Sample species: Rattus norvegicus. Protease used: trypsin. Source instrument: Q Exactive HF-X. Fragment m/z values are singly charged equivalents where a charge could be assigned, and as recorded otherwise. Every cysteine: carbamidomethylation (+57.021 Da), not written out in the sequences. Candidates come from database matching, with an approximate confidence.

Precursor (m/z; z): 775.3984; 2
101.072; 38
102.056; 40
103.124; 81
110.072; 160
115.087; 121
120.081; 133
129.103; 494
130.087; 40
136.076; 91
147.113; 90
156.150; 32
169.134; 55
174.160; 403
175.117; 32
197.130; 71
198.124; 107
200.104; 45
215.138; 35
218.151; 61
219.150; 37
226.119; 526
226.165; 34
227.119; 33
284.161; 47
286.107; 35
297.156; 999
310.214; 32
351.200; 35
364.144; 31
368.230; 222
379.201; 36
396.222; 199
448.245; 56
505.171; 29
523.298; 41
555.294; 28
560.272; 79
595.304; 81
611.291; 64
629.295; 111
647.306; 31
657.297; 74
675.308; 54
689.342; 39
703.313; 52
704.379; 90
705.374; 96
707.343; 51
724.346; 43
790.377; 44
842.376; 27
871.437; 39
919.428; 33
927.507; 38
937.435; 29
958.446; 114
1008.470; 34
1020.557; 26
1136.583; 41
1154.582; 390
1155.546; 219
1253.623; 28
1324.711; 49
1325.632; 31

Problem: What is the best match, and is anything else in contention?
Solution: PQAVPVSFEFTEAK [high]

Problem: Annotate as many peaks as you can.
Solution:
297.156: b3
226.119: b2
129.103: y1-H2O
1154.582: y10
368.230: a4
396.222: b4
120.081: imm F
958.446: y8
198.124: a2
147.113: y1
595.304: y5
560.272: int. PVSFE
197.130: int. VP
218.151: y2
448.245: y4
169.134: int. VP-CO
707.343: int. PVSFEF
284.161: int. PVS
200.104: int. QA
724.346: y6
1136.583: y10-H2O
102.056: imm E
130.087: y1-NH3
101.072: imm Q
379.201: b4-NH3
1253.623: y11

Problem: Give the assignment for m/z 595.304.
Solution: The peak at m/z 595.304 belongs to y5, i.e. the last 5 residues (FTEAK), charge 1+.